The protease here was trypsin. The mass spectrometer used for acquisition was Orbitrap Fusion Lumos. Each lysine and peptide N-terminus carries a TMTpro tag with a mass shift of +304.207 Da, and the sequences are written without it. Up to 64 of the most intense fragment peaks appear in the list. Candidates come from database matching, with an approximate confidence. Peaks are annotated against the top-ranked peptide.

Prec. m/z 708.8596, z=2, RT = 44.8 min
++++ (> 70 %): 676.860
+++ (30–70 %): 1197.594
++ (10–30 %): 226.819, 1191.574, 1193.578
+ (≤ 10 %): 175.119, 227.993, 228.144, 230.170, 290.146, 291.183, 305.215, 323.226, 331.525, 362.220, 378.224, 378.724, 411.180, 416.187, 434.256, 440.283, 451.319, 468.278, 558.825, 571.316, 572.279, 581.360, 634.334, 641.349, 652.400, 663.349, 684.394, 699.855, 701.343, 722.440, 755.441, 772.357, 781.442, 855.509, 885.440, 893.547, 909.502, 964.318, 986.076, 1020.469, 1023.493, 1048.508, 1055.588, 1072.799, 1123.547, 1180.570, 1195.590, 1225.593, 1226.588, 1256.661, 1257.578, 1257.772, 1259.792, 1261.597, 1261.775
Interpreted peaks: y(1)+ = 175.119, y(2)+ = 290.146, tag ion = 305.215, a(1)+ = 440.283, b(1)+ = 468.278, y(5)-CH4SO+ = 572.279, b(2)+ = 581.360, b(3)+ = 652.400, p-CH4SO++ = 676.860, p-H2O++ = 699.855, y(7)-CH4SO+ = 772.357, b(4)+ = 781.442, y(8)-CH4SO+ = 885.440, b(5)+ = 909.502
Best hit: YLAEQAM(+15.99)DR, 90%
Elemental formula: C54[13C]7H98N14[15N]2O20S
Monoisotopic mass: 1415.7040 Da
Matched intensity: 44%